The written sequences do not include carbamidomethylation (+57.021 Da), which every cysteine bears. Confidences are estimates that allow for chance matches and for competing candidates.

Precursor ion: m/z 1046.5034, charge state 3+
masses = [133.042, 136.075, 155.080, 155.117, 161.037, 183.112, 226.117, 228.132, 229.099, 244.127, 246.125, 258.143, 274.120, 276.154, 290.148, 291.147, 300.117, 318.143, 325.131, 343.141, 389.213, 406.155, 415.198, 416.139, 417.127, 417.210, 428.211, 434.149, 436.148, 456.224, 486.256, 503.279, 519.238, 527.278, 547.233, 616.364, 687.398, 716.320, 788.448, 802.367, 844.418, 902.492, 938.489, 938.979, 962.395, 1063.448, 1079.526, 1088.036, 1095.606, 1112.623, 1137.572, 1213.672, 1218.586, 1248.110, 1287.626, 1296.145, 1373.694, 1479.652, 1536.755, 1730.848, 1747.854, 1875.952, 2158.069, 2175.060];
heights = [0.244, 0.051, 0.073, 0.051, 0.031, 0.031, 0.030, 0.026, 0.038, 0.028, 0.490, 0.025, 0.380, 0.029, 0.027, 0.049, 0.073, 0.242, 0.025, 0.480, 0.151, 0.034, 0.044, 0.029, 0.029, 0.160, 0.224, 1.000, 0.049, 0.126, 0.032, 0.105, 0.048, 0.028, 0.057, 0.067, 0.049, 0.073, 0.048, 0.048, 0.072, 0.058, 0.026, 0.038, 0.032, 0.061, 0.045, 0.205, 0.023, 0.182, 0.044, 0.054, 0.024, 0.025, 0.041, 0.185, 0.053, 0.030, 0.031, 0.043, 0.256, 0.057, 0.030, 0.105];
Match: CLCLPGYVPSDKPNYCTPLNTALNLEK, very strong
PTMs: only the fixed ones
Chemical formula: C137H217N35O43S3
Calculated mass: 3136.5032 Da
Precursor mass error: -4.7 ppm
Intensity explained: 75%
Bond coverage: 17 of 26
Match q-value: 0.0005
Source protein: Latent-transforming growth factor beta-binding protein 1 (LTBP1, Q14766)
Protein's organism: Homo sapiens
Order not shown by the fragments: C1-L2, P5-Y7, P9-D11, P13-N14, P18-L19, N24-L25, E26-K27
Fragment assignments: 434.149 -> b3 | 246.125 -> a2 | 274.120 -> b2 | 1747.854 -> y15 | 133.042 -> a1 | 318.143 -> int(PGY) | 428.211 -> int(PSDK) | 1088.036 -> y19(2+) | 1296.145 -> y23(2+) | 1112.623 -> y10 | 417.210 -> int(PGYV) | 2175.060 -> y19 | 503.279 -> y4 | 300.117 -> int(PSD) | 155.080 -> int(PG) | 616.364 -> y5 | 902.492 -> y8 | 1875.952 -> y16 | 547.233 -> b4 | 1213.672 -> y11 | 1373.694 -> y12 | 136.075 -> imm Y | 687.398 -> y6 | 788.448 -> y7 | 519.238 -> a4 | 1079.526 -> y19-17(2+) | 1137.572 -> y20(2+) | 1730.848 -> y15-17 | 1287.626 -> y23-17(2+) | 406.155 -> a3 | 486.256 -> y4-17 | 1536.755 -> y13 | 416.139 -> b3-18 | 276.154 -> y2 | 244.127 -> int(DK) | 228.132 -> int(LN) | 938.489 -> y16(2+) | 258.143 -> y2-18 | 1095.606 -> y10-17

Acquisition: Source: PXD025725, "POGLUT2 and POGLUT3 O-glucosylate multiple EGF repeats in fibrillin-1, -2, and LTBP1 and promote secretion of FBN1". Sample organism: Homo sapiens. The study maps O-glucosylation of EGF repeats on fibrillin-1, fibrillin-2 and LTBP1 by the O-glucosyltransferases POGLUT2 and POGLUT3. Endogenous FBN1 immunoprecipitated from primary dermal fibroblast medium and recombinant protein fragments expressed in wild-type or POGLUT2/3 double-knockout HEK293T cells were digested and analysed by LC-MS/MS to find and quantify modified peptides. Sample details: strain: HEK293T; material: recombinant protein purified from conditioned medium; genotype: wild type; protein: LTBP1. Cleavage enzyme: trypsin. The measurements used Q Exactive as the mass spectrometer and HCD for fragmentation.